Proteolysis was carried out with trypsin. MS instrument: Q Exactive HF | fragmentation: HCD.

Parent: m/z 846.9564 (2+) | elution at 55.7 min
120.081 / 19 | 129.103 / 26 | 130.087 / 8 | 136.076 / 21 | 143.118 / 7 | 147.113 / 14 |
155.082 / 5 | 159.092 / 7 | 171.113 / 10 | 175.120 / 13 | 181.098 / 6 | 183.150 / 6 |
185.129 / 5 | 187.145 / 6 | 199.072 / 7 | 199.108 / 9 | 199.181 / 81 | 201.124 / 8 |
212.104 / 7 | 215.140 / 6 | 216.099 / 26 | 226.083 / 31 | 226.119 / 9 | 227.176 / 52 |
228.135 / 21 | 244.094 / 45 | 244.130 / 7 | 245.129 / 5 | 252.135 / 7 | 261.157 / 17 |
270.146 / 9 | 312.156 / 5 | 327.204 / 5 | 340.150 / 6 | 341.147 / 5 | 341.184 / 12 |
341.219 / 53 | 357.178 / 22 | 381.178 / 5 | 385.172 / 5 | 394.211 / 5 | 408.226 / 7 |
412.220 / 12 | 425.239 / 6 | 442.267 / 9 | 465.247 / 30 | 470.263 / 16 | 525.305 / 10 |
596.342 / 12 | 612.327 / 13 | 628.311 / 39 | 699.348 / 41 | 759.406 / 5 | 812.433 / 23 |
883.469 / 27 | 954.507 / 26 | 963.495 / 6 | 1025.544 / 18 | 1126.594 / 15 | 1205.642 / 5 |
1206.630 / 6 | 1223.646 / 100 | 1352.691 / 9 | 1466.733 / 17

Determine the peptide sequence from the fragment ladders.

The 2+ precursor ion, m/z 846.9564, has neutral mass 1691.898 Da.

Stepping through the y ions from the C-terminus, beginning from water plus a proton (19.018):
y1 147.113: +128.095 = K
y2 261.157: +114.044 = N
y3 408.226: +147.069 = F
y4 465.247: +57.021 = G
y5 628.311: +163.064 = Y
y6 699.348: +71.037 = A
y7 812.433: +113.085 = L/I
y8 883.469: +71.036 = A
y9 954.507: +71.038 = A
y10 1025.544: +71.037 = A
y11 1126.594: +101.050 = T
y12 1223.646: +97.052 = P
y13 1352.691: +129.045 = E
y14 1466.733: +114.042 = N
Remaining mass between the last y ion and MH+: 226.17 = perhaps L/I + L/I

Beginning at a proton (1.007), read the b ions from the N-terminus:
b2 227.176: +226.169 = perhaps L/I + L/I
b3 341.219: +114.043 = N
b4 470.263: +129.044 = E

Result: [226.169 Da]NEPTAAALAYGFNK, incomplete where a mass is shown. Any L could be I.

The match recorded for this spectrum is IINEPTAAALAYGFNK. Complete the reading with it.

II weighs 226.168, for the gap of 226.169.
Whole peptide: calculated 1691.888 Da, measured 1691.898.

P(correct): 99%
Annotation:
  1223.646 y_12
  199.181 a_2
  341.219 b_3
  227.176 b_2
  244.094 internal NE
  699.348 y_6
  628.311 y_5
  226.083 internal NE-H2O
  465.247 y_4
  883.469 y_8
  216.099 internal NE-CO
  954.507 y_9
  129.103 y_1-H2O
  812.433 y_7
  357.178 internal INE
  136.076 immonium Y
  228.135 internal IN
  120.081 immonium F
  1025.544 y_10
  1466.733 y_14
  261.157 y_2
  470.263 b_4
  1126.594 y_11
  147.113 y_1
  612.327 y_12++
  341.184 internal PTAA
  412.220 internal PTAAA
  525.305 internal PTAAAL
  171.113 internal PT-CO
  199.108 internal PT
  270.146 internal PTA
  442.267 a_4
  1352.691 y_13
  130.087 y_1-NH3
  252.135 internal PTA-H2O
  408.226 y_3
  244.130 y_2-NH3
  181.098 internal PT-H2O
  1206.630 y_12-NH3
  1205.642 y_12-H2O
  327.204 internal AAAL
  185.129 internal AL
  341.147 internal NEP